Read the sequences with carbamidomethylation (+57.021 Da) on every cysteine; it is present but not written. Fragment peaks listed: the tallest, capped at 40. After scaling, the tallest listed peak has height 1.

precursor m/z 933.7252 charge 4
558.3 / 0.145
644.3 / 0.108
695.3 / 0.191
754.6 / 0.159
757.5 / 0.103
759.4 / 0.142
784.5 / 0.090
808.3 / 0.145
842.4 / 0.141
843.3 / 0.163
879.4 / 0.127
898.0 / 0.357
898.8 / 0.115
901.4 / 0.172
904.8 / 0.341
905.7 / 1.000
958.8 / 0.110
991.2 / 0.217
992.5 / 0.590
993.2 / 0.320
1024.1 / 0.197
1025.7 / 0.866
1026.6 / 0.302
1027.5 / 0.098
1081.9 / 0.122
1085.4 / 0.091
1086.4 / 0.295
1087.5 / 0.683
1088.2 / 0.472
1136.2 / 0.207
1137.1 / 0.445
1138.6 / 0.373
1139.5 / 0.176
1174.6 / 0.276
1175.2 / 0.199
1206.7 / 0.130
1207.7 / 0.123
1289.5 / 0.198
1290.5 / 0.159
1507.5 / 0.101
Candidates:
1) IPNFWVTTFVNHPQVSALLGEEDEEALHYLTR[Label:13C(6)] | probable
Mods: a heavy SILAC label on R32 | Chemical formula: C165[13C]6H253N43O51 | Calculated mass: 3730.8727 Da | Error: -0.3 ppm | Intensity explained: 35% | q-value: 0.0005 | Measured neutral mass: 3730.872 Da
Explained peaks: 558.3 (y4); 695.3 (y5); 808.3 (y6); 879.4 (y7); 784.5 (y13 2+); 1138.6 (y20 2+); 759.4 (y20 3+); 843.3 (y22 3+); 992.5 (y26 3+); 1025.7 (y27 3+); 1087.5 (y28 3+); 757.5 (b6)

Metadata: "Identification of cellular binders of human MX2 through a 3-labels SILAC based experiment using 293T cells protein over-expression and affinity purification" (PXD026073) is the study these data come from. The sample material stems from Homo sapiens. Sample conditions: strain: 293T; material: cell lysate; extract: streptavidin affinity purification. Proteins were proteolysed with trypsin. The measurements were made on LTQ Orbitrap Velos. Fragment tolerance: 0.5 m/z.